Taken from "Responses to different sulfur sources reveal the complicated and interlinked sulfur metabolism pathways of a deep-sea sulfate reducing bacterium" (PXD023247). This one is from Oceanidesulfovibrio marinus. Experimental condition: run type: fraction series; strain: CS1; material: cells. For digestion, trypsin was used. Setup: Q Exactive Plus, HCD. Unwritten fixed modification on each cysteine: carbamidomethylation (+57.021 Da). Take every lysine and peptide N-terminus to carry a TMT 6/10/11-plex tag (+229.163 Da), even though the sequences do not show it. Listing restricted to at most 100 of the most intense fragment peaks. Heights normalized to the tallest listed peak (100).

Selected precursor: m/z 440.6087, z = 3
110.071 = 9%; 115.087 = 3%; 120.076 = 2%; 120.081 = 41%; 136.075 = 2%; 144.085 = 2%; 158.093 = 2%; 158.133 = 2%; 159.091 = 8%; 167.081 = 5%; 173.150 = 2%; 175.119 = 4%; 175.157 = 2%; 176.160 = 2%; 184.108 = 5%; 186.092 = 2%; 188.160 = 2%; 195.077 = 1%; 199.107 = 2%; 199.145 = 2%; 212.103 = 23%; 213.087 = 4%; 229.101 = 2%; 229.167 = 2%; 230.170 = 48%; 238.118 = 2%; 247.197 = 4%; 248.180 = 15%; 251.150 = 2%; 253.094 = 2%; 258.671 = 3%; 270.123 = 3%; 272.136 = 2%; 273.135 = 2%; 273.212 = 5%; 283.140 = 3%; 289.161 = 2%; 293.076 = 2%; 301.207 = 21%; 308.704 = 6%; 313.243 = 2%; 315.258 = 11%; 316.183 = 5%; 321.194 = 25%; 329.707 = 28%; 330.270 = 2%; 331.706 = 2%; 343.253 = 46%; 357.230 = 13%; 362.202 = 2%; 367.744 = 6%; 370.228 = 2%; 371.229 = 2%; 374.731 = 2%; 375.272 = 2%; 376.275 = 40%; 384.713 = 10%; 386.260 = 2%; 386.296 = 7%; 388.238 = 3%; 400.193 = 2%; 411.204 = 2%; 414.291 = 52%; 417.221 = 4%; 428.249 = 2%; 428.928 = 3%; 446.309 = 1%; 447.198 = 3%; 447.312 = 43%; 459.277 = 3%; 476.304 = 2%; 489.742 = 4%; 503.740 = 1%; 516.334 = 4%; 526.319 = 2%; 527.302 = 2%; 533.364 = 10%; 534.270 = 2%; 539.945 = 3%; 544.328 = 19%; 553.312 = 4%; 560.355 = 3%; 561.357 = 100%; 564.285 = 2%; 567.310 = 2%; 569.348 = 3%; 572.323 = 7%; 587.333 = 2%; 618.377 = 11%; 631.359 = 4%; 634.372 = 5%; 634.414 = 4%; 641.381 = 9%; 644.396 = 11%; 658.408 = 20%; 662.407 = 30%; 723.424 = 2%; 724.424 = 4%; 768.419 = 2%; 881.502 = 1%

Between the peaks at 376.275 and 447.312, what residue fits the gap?
Gap: 71.037 | Match: alanine (A) | Residue mass: 71.037

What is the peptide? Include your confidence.
#1 ALFTPNAK (confident, 99%)

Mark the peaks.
{"376.275": "y1", "447.312": "y2", "658.408": "y4", "329.707": "y4(2+)", "301.207": "b1", "414.291": "b2", "561.357": "b3", "662.407": "b4", "544.328": "y3-17", "641.381": "y4-17", "321.194": "y4-17(2+)", "371.229": "y5-18(2+)", "644.396": "b4-18", "273.212": "a1", "386.296": "a2", "533.364": "a3", "634.414": "a4", "184.108": "internal-PN-28", "199.107": "internal-TP", "212.103": "internal-PN", "283.140": "internal-PNA", "120.081": "Imm-F", "230.170": "whole tag"}

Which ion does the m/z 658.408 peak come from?
m/z 658.408 is labelled y4, which refers to the last 4 residues (PNAK), charge 1+.

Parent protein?
Tungsten ABC transporter substrate-binding protein (DQK91_04890, A0A6P1ZKL6), residues 267 to 274.

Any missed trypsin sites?
The peptide contains none.